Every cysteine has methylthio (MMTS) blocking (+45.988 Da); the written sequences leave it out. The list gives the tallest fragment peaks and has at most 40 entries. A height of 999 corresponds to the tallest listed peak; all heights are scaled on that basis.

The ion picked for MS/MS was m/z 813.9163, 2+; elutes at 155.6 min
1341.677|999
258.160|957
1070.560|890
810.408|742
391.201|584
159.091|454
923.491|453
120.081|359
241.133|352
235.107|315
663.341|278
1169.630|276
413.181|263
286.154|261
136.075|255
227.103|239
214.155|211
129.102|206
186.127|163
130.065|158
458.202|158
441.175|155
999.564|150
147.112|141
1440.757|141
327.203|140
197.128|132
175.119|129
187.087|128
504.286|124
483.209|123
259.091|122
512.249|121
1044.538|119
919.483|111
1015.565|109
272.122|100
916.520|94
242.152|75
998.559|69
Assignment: WVGDVFIFTTATNR, 99%
Modifications: none
Formula: C76H111N19O21
Theoretical neutral mass: 1625.8202 Da
Mass error: -1.3 ppm
Explained intensity: 57%
Bond coverage: 8 of 13
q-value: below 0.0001
Protein match: Coatomer subunit beta' (SEC27, P41811)
Protein's organism: Saccharomyces cerevisiae
Residues whose order the peaks leave open: G3-D4, T9-N13
Peak assignments:
  120.08 F immonium
  159.09 W immonium
  175.12 y1
  258.16 a2
  272.12 VGD internal
  286.15 b2
  458.20 b4
  663.34 y6
  810.41 y7
  923.49 y8
  1070.56 y9
  1169.63 y10
  1341.68 y12
  1440.76 y13

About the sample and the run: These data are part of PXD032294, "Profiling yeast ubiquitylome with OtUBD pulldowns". Source organism: Saccharomyces cerevisiae. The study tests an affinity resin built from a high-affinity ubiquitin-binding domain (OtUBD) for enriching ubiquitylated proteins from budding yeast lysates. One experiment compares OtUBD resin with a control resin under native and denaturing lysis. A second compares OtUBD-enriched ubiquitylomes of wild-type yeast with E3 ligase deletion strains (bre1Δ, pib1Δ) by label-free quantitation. Experimental condition: material: whole cell lysate, affinity pulldown eluate; medium: YPD; time: mid-exponential phase. Protease for the digest: trypsin. Tandem mass spectra were obtained on Q Exactive.